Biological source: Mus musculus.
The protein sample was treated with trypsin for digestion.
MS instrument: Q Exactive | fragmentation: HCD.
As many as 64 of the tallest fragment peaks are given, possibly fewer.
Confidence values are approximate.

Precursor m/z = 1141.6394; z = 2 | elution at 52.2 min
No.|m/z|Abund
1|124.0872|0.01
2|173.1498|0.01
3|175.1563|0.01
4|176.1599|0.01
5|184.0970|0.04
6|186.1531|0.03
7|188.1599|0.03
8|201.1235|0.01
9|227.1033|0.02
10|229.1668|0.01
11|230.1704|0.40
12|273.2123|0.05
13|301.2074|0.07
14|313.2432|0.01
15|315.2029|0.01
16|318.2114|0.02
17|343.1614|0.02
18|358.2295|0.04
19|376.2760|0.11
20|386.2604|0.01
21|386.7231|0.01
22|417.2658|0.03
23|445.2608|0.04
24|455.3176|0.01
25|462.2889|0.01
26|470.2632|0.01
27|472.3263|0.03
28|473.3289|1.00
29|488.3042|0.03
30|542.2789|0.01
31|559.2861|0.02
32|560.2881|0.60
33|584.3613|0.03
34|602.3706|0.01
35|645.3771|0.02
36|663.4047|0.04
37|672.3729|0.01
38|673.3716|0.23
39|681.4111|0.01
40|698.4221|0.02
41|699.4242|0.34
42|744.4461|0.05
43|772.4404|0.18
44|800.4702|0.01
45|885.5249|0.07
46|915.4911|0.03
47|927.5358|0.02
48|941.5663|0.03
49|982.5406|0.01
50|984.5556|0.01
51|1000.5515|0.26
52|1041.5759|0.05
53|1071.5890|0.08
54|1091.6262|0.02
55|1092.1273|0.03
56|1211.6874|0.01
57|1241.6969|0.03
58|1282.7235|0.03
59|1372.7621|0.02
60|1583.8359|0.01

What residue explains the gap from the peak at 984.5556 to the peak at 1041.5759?
The gap is 57.0203, which matches glycine (G), residue mass 57.0215.

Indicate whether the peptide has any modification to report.
Yes. To be listed: a TMT 6/10/11-plex tag on the N-terminus, succinylation on K14 and a TMT 6/10/11-plex tag on K18.

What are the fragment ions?
227.1033 [internal PE] | 230.1704 [whole tag] | 273.2123 [a1] | 301.2074 [b1] | 343.1614 [internal GGK(+100.02)] | 358.2295 [b2] | 376.2760 [y1] | 417.2658 [a3] | 445.2608 [b3] | 455.3176 [y2-18] | 473.3289 [y2] | 542.2789 [b4-18] | 560.2881 [b4] | 584.3613 [y3-18] | 602.3706 [y3] | 645.3771 [a5] | 673.3716 [b5] | 681.4111 [y4-18] | 699.4242 [y4] | 744.4461 [a6] | 772.4404 [b6] | 885.5249 [b7] | 927.5358 [y5] | 982.5406 [b8-18] | 984.5556 [y6] | 1000.5515 [b8] | 1041.5759 [y7] | 1071.5890 [b9] | 1211.6874 [y9] | 1241.6969 [b11] | 1282.7235 [y10] | 1583.8359 [b14]

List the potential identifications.
(+229.16)-AGSDLVLDAAVGGK(+100.02)PEPK(+229.16)
Match probability: 90%

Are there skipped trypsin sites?
No.

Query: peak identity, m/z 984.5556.
The peak at m/z 984.5556 comes from y6, that is, the last 6 residues (GKPEPK), charge 1+.

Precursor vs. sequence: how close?
By calculation the m/z is 1141.6358, which means an error of +3.1 ppm.